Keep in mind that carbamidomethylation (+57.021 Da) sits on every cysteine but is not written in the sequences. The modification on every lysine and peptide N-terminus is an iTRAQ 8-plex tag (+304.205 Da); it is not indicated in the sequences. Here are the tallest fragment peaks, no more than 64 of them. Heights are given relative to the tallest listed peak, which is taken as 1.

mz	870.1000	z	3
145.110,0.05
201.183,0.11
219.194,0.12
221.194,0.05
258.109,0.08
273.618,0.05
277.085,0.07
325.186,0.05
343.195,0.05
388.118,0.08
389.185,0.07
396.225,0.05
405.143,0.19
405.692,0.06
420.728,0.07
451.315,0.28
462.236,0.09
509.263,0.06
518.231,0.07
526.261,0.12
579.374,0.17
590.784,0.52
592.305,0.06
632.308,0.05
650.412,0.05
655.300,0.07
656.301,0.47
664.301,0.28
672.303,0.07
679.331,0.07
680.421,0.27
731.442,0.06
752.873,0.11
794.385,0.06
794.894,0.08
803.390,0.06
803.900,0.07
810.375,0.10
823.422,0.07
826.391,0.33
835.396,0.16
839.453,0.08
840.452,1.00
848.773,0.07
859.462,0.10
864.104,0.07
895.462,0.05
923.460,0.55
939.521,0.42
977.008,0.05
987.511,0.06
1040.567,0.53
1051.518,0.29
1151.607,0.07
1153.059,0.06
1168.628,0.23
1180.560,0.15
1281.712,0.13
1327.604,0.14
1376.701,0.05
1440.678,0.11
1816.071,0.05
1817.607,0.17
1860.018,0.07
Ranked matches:
#1 GM[Oxidation]M[Oxidation]PGIQEM[Oxidation]LQTVCTQK | almost certain
Chemical formula: C94[13C]14H186N28[15N]2O35S4; Theoretical neutral mass: 2607.2990 Da; Precursor mass error: -8.0 ppm; Bonds covered: 14 of 16; Measured neutral mass: 2607.278 Da; Order not shown by the fragments: G1-M2, P4-G5
Ion assignments:
mz,ion
258.11,internal QE
277.09,internal EM[Oxidation]
325.19,internal LQT-H2O
343.20,internal LQT
389.19,internal M[Oxidation]LQ
396.23,internal PGIQ
405.14,internal QEM[Oxidation]
420.73,y4²⁺
451.32,y1
509.26,b2
518.23,internal IQEM[Oxidation]
579.37,y2
592.31,b3-CH4SO
656.30,b3
672.30,internal PGIQEM[Oxidation]
680.42,y3
810.38,b5
823.42,y4-NH3
840.45,y4
848.77,precursor-CH4SO³⁺
859.46,b6-CH4SO
864.10,precursor-H2O³⁺
895.46,a6
923.46,b6
939.52,y5
977.01,y14²⁺
987.51,b7-CH4SO
1040.57,y6
1051.52,b7
1151.61,y7-NH3
1168.63,y7
1180.56,b8
1281.71,y8
1327.60,b9
1440.68,b10

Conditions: Biological source: Phaeodactylum tricornutum. Experimental condition: material: cells; fraction: fraction 1. Mass spectrometer: LTQ Orbitrap Velos.